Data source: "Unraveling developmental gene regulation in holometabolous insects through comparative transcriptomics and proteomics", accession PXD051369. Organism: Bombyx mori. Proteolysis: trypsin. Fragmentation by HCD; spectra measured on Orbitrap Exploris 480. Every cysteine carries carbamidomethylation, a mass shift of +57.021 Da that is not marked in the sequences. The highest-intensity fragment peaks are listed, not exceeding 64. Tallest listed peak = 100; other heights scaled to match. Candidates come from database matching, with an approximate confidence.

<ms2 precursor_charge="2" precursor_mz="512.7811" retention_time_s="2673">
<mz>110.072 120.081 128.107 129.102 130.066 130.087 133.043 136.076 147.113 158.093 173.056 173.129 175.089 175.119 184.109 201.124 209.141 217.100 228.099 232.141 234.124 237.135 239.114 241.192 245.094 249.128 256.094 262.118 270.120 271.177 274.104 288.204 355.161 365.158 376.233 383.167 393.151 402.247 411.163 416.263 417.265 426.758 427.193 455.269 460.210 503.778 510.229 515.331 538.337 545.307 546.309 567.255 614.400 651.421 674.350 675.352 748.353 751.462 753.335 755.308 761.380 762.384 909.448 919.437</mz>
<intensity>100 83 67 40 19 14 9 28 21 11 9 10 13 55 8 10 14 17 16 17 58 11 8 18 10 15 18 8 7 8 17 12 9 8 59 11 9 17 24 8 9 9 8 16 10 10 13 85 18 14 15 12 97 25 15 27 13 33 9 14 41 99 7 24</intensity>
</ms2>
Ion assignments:
175.119: y1 +R
288.204: y2 +L
402.247: y3 +N
515.331: y4 +I
614.400: y5 +V
751.462: y6 +H
376.233: y6^2
426.758: y7^2 +T
455.269: y8^2 +G
173.056: b2 +DG
274.104: b3 +T
411.163: b4 +H
510.229: b5 +V
158.093: y1-NH3
271.177: y2-NH3
256.094: b3-H2O
393.151: b4-H2O
383.167: a4
503.778: precursor-H2O^2
110.072: imm. H
Candidates, best first:
1. DGTHVINLR | very high
Formula: C43H73N15O14 | Calculated monoisotopic mass: 1023.5461 Da | Precursor error: +1.5 ppm | Matched intensity: 40% | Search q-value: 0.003 | Measured neutral mass: 1023.548 Da | Specificity: one end was not made by the enzyme